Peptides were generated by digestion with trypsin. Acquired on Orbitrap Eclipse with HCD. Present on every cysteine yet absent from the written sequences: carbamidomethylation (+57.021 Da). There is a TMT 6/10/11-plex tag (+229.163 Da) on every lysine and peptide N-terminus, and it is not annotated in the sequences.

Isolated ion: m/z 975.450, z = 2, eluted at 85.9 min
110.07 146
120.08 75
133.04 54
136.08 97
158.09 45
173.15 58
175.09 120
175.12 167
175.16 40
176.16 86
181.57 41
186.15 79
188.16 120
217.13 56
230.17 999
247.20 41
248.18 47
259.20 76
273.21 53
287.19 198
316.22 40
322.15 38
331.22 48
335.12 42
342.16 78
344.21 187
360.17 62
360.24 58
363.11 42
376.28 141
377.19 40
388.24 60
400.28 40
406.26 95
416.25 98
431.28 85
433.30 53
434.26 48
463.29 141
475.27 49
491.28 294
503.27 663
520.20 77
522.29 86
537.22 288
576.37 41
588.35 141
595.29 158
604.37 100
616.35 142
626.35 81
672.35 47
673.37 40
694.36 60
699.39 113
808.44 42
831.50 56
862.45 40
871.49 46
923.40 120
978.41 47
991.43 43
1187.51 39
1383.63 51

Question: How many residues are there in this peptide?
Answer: It contains 14 residues.

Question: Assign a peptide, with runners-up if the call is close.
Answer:
1. GTDIM(ox)YTGTLDCW(ox)R, probability 90%

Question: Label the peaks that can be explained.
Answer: [(230.17, "whole tag"), (503.27, "b3"), (537.22, "y3"), (287.19, "b1"), (175.12, "y1"), (616.35, "b4"), (588.35, "a4"), (923.40, "y7"), (699.39, "b5-CH4SO"), (136.08, "imm(Y)"), (520.20, "y3-NH3"), (259.20, "a1"), (360.17, "y2-NH3"), (388.24, "b2"), (360.24, "a2"), (133.04, "imm(C(cam))"), (1383.63, "y11-CH4SO"), (475.27, "a3"), (158.09, "y1-NH3"), (377.19, "y2"), (862.45, "b6-CH4SO"), (1187.51, "y9")]

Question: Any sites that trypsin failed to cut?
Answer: None were missed.

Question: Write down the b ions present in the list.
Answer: b1, b2, b3 and b4.

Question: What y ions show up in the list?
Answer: y1, y2, y3, y7 and y9.